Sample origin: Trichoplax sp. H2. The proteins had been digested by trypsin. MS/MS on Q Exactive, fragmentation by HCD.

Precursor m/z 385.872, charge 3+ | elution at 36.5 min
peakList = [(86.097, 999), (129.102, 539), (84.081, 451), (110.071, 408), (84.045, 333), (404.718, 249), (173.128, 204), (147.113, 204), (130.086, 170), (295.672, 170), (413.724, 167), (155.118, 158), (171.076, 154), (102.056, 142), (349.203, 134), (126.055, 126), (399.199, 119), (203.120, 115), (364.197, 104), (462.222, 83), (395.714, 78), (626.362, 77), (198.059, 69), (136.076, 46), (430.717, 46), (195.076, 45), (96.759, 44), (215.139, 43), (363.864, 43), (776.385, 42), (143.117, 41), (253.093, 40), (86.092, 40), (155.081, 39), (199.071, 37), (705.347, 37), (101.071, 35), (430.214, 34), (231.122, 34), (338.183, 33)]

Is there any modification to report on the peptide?
The answer is no.

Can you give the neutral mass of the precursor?
First m/z − 1.00728, then × 3: 1154.594 Da.

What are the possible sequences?
ESIEAVKHDK
Certainty: firm
Also possible: none close

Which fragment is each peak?
m/z 147.113: y1
m/z 399.199: y3
m/z 626.362: y5
m/z 349.203: y6++
m/z 413.724: y7++
m/z 129.102: y1-H2O
m/z 130.086: y1-NH3
m/z 404.718: y7-H2O++
m/z 199.071: b2-H2O
m/z 102.056: a1
m/z 253.093: internal HD
m/z 84.045: immonium E-H2O
m/z 84.081: immonium K-NH3
m/z 86.097: immonium L/I
m/z 110.071: immonium H

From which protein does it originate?
Uncharacterized protein (TRIADDRAFT_63838, B3RUY3, Trichoplax adhaerens), residues 90 to 99.

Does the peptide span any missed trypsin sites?
The peptide has 1, after K7.

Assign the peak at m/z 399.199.
Peak at m/z 399.199, assigned y3: the last 3 residues (HDK), charge 1+.

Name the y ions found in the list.
y1, y3, y5, y6 and y7.